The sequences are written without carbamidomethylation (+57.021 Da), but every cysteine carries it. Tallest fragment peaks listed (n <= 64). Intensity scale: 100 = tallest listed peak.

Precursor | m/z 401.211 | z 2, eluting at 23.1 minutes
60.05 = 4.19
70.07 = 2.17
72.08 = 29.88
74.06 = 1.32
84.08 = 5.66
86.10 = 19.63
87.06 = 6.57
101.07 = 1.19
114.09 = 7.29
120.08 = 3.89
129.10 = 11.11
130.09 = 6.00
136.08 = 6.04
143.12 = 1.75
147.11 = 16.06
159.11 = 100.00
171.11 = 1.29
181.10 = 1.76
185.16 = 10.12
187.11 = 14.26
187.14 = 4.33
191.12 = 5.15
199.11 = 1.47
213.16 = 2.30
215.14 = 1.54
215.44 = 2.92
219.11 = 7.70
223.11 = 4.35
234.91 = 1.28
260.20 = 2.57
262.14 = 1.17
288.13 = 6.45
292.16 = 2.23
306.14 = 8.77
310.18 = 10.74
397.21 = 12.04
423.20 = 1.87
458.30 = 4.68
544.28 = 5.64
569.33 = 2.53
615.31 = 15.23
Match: SVAFSYK (high)
Molecular formula: C38H56N8O11; Monoisotopic mass: 800.4069 Da; Protein: Collagen alpha-1(IX) chain (Col9a1, Q05722); Observed mass: 800.407 Da
What each peak is: [(60.05, "a1"), (72.08, "immonium V"), (84.08, "immonium K-NH3"), (120.08, "immonium F"), (129.10, "y1-H2O"), (130.09, "y1-NH3"), (136.08, "immonium Y"), (143.12, "internal VA-CO"), (147.11, "y1"), (159.11, "a2"), (171.11, "internal VA"), (187.11, "b2"), (191.12, "internal AF-CO"), (219.11, "internal AF"), (288.13, "internal AFS-H2O"), (292.16, "y2-H2O"), (306.14, "internal AFS"), (310.18, "y2"), (397.21, "y3"), (544.28, "y4"), (615.31, "y5")]

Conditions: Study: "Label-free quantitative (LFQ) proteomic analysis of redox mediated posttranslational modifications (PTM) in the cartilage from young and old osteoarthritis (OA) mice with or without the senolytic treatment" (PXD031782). Biological source: Mus musculus. Sample details: strain: C57BL/6; material: knee joint cartilage; health: osteoarthritis (anterior cruciate ligament transection). Enzyme: trypsin. Run on Q Exactive HF.